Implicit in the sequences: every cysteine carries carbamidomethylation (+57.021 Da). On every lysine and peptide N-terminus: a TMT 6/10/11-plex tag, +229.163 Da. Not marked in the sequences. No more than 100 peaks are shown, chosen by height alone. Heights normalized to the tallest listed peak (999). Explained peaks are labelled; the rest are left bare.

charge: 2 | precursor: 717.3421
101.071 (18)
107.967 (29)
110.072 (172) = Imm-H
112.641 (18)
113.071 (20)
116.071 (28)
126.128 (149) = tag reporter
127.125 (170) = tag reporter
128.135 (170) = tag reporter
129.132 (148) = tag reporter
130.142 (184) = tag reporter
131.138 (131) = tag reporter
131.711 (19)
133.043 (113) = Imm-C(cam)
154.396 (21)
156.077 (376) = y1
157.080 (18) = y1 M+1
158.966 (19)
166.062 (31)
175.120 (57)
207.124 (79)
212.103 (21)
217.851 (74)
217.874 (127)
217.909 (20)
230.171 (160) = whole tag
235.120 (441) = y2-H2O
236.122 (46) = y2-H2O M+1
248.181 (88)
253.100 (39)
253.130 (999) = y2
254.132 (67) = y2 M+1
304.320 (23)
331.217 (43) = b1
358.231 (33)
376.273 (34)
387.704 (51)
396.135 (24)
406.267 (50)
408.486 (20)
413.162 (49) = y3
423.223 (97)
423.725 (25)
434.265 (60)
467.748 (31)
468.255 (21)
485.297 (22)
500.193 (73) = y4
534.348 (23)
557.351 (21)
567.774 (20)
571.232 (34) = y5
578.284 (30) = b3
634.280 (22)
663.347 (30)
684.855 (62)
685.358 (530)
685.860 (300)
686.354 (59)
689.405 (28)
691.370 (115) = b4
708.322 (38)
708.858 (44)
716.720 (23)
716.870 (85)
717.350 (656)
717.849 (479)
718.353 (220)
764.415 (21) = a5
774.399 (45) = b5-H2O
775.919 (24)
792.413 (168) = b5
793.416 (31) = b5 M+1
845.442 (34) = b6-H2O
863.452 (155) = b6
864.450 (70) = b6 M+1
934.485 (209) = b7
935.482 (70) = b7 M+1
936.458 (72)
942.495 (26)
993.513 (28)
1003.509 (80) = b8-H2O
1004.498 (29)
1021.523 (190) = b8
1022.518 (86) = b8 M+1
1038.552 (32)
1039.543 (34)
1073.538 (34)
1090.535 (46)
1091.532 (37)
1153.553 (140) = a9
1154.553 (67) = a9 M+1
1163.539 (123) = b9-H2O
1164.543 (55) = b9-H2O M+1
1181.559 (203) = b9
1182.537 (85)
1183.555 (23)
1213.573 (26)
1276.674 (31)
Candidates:
#1 TCSLTAASCPH (confidence 0.99)
PTMs: only the fixed ones
Monoisotopic mass: 1432.6642 Da
Precursor mass error: +3.8 ppm
Explained intensity: 55%
Backbone bonds with an ion: 9 of 10
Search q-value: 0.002
From protein: Ribonuclease inhibitor (Rnh1, P29315)
Location: 317-327
Protein's organism: Rattus norvegicus
Measured neutral mass: 1432.670 Da
Specificity: one end was not made by the enzyme
Order not shown by the fragments: C2-S3

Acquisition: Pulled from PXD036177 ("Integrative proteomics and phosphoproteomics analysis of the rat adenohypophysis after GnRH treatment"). The sample originates from Rattus norvegicus. Sample conditions: material: adenohypophysis; multiplexed conditions: negative control and GnRH (gonadorelin) treated. Proteolytic enzyme: trypsin. Which instrument and fragmentation? Q Exactive HF and HCD.